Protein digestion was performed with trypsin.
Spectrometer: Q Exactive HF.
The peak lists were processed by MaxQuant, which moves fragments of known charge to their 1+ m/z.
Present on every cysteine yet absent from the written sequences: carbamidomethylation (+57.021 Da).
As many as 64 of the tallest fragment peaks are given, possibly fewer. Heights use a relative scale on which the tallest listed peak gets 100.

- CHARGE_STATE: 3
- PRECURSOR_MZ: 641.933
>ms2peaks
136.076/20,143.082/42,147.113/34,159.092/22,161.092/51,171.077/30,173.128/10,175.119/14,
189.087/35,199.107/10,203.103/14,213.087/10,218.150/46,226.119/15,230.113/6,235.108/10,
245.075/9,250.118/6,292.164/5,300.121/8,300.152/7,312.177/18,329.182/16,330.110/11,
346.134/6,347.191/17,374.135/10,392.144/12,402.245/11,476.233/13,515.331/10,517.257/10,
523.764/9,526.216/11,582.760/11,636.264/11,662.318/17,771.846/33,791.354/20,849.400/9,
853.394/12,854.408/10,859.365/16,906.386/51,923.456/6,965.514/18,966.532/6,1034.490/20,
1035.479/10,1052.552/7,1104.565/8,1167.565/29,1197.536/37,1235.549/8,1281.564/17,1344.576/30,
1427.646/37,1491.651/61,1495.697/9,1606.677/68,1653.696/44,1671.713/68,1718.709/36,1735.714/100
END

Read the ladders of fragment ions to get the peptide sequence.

The precursor, m/z 641.933 with charge state 3+, has neutral mass 1922.777 Da.

y ions: C-terminus first, starting mass water plus a proton (19.018):
y1 147.113: +128.095 = K
y2 218.150: +71.037 = A
y3 347.191: +129.041 = E
y4 476.233: +129.042 = E
y5 662.318: +186.085 = W
y6 791.354: +129.036 = E
y7 906.386: +115.032 = D
y8 1034.490: +128.104 = K
y9 1197.536: +163.046 = Y
y10 1344.576: +147.040 = M(+15.99)
y11 1491.651: +147.075 = F
y12 1606.677: +115.026 = D
y13 1735.714: +129.037 = E
Delta mass, final y ion to intact peptide (MH+): 188.07 = a gap that may be G + M, or S + T (this step gives no order)

That gives <gap 188.07>EDFM(ox)YKDEWEEAK; these steps do not settle the rest.

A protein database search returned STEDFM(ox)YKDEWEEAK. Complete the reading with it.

ST accounts for the 188.07 gap (calc. 188.080).
Peptide mass: 1922.788 Da (calculated).

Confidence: fairly confident, 90%
Assignments: 147.11 y(1), 218.15 y(2), 347.19 y(3), 476.23 y(4), 662.32 y(5), 791.35 y(6), 906.39 y(7), 1034.49 y(8), 1197.54 y(9), 1344.58 y(10), 1491.65 y(11), 1606.68 y(12), 1735.71 y(13), 189.09 b(2), 329.18 y(3)-H2O, 1427.65 y(11)-CH4SO, 1671.71 y(13)-CH4SO, 1718.71 y(13)-NH3, 859.37 y(13)-H2O²⁺, 171.08 b(2)-H2O, 300.12 b(3)-H2O, 161.09 a(2), 636.26 precursor-NH3³⁺, 245.08 internal-ED, 292.16 internal-YK, 374.14 internal-EDF-H2O, 392.14 internal-EDF, 136.08 imm(Y), 159.09 imm(W)